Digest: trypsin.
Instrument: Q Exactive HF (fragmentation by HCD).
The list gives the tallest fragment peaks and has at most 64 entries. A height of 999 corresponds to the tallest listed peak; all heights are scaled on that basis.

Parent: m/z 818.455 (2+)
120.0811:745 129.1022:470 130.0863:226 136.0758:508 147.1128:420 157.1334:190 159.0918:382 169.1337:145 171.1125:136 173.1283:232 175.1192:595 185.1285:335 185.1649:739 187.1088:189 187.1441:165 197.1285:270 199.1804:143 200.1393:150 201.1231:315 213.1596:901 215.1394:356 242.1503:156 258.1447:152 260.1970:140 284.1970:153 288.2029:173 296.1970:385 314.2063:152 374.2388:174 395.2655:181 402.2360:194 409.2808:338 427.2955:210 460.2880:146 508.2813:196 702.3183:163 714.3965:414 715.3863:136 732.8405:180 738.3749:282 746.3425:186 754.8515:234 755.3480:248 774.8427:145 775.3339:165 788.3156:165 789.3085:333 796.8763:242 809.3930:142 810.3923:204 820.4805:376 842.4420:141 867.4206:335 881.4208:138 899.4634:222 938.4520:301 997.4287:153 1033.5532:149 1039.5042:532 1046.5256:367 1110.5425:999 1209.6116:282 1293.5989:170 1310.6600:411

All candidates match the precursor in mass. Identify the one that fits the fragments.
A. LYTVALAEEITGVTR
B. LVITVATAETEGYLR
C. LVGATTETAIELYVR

Option B, LVITVATAETEGYLR. The b and y ion matches total 1 for A, 11 for B and 2 for C.

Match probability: 99%
Peak annotations: {"136.08": "imm(Y)", "175.12": "y1", "185.16": "a2", "213.16": "b2", "288.20": "y2", "296.20": "VIT-H2O internal", "314.21": "VIT internal", "409.28": "b4-H2O", "427.30": "b4", "738.37": "y6", "867.42": "y7", "938.45": "y8", "1039.50": "y9", "1110.54": "y10", "1209.61": "y11", "1310.66": "y12"}